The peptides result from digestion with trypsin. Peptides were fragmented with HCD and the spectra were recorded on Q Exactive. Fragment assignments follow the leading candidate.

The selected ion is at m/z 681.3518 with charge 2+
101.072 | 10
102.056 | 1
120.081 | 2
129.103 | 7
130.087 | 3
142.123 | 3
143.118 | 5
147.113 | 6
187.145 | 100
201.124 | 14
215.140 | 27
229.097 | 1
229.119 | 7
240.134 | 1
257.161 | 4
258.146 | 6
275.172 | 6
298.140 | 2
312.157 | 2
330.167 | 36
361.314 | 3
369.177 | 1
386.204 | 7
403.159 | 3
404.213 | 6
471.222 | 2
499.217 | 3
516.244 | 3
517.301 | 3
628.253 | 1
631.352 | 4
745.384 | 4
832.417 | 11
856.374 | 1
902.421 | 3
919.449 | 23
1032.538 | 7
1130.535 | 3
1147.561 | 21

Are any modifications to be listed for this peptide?
No reportable modification.

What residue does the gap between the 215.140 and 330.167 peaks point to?
The residue matching the gap of 115.027 is aspartate (D), residue mass 115.027.

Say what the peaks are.
147.113 is y1 +K, 275.172 is y2 +Q, 404.213 is y3 +E, 517.301 is y4 +L, 745.384 is y6 +NN, 832.417 is y7 +S, 919.449 is y8 +S, 1032.538 is y9 +L, 1147.561 is y10 +D, 215.140 is b2 +TL, 330.167 is b3 +D, 129.103 is y1-18, 130.087 is y1-17, 257.161 is y2-18, 258.146 is y2-17, 386.204 is y3-18, 902.421 is y8-17, 1130.535 is y10-17, 312.157 is b3-18, 187.145 is a2, 201.124 is internal-LS, 229.119 is internal-LD, 403.159 is internal-SSNN, 471.222 is internal-NNLE, 101.072 is imm(Q), 102.056 is imm(E)

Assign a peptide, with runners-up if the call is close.
TLDLSSNNLEQK - 99%

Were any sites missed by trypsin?
No site was missed.

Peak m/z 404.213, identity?
The identity of the m/z 404.213 peak is y3: the last 3 residues (EQK), charge 1+.

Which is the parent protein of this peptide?
Leucine-rich repeat-containing protein (DDB_G0293920, Q54B43), residues 453 to 464.

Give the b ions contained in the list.
b2 and b3.